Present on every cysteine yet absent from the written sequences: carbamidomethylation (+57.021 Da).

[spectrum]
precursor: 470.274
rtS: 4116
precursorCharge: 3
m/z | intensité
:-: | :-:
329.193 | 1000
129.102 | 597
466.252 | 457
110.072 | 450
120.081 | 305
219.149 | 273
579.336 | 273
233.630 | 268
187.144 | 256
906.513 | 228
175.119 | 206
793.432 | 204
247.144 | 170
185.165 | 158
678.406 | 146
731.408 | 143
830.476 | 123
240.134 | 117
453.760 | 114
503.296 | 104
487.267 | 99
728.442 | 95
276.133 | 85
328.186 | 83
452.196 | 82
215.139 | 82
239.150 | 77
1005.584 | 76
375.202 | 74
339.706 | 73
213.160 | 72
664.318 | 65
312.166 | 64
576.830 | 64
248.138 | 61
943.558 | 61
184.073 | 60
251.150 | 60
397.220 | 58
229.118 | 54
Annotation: y3 = 329.19, y4 = 466.25, imm(H) = 110.07, b2-H2O²⁺ = 120.08, int. FV-CO = 219.15, y5 = 579.34, y4²⁺ = 233.63, y8 = 906.51, y1 = 175.12, y7 = 793.43, int. FV = 247.14, int. VL-CO = 185.17, y6 = 678.41, b6 = 731.41, b7 = 830.48, b2-NH3 = 240.13, y8²⁺ = 453.76, b4 = 503.30, int. QF = 276.13, int. VLD = 328.19, b2-H2O = 239.15, y9 = 1005.58, int. QFV = 375.20, y6²⁺ = 339.71, int. VL = 213.16, y3-NH3 = 312.17, y10²⁺ = 576.83, int. QF-CO = 248.14, b8 = 943.56, int. LH = 251.15, y7²⁺ = 397.22, int. LD = 229.12
Match: KQFVLDVLHPGR
Posterior probability: 99%
PTMs: none | Molecular formula: C65H105N19O16 | Calculated monoisotopic mass: 1407.7987 Da | Explained intensity: 81% | Backbone bonds with an ion: 9 of 11 | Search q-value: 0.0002 | Protein match: 40S ribosomal protein S24 (A0A0F7SHV2) | Protein positions: 30-41 | Measured neutral mass: 1407.800 Da

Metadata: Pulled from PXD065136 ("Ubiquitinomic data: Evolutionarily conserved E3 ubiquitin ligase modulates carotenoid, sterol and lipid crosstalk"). The sample analysed here came from Phaffia rhodozyma. The sample: strain: CBS 6938; genotype: wild type; material: cells; time: 12 h culture; extract: K-ε-GG ubiquitin remnant peptide enrichment. The digest was prepared with trypsin. Mass spectrometer Q Exactive HF-X, fragmentation HCD.